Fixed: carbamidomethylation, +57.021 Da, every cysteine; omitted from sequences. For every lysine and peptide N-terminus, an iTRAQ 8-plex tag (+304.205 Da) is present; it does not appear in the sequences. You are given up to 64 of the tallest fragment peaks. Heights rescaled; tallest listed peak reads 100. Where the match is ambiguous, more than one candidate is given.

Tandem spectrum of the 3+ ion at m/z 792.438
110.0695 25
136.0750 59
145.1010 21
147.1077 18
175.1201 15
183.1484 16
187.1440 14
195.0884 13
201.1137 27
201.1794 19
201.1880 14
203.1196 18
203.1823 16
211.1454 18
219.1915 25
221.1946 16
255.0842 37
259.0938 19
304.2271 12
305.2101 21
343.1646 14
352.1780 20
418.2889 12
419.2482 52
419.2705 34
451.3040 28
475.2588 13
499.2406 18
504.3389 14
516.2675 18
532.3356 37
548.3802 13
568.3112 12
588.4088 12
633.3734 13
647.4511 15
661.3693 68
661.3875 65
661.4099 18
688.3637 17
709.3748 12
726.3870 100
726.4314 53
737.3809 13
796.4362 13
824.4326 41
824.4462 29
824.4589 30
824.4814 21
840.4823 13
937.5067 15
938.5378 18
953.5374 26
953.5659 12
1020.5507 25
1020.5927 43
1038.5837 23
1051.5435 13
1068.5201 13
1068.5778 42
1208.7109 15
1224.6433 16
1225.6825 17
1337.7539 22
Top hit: NIEYLTIGVDNLPLFHGR - 0.99
Modified residues: only the fixed ones
Elemental formula: C102[13C]7H171N28[15N]O30
Bond coverage: 11 of 17
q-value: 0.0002
Source protein: Beta-amylase (Ahy_A03g015471, A0A445E0P5)
Taxon: Arachis hypogaea
Observed mass: 2374.292 Da
Marked peaks: y1 = 175.1201, y4 = 516.2675, y8 = 953.5374, y9 = 1068.5778, y11 = 1224.6433, y12 = 1337.7539, b1 = 419.2482, b2 = 532.3356, b3 = 661.3875, b4 = 824.4462, b6 = 1038.5837, b8 = 1208.7109, y3-NH3 = 352.1780, y4-NH3 = 499.2406, y6-NH3 = 709.3748, y9-NH3 = 1051.5435, b6-H2O = 1020.5507, a2 = 504.3389, DNL internal = 343.1646, imm. H = 110.0695, imm. Y = 136.0750

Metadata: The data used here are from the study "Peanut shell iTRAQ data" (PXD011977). The sample was sourced from Arachis hypogaea. Sample conditions: run type: fraction series; material: shell; extract: high-pH reversed-phase peptide fraction; itraq channels: mixed treatment conditions. The digestion used trypsin. The instrument in this experiment was TripleTOF 5600.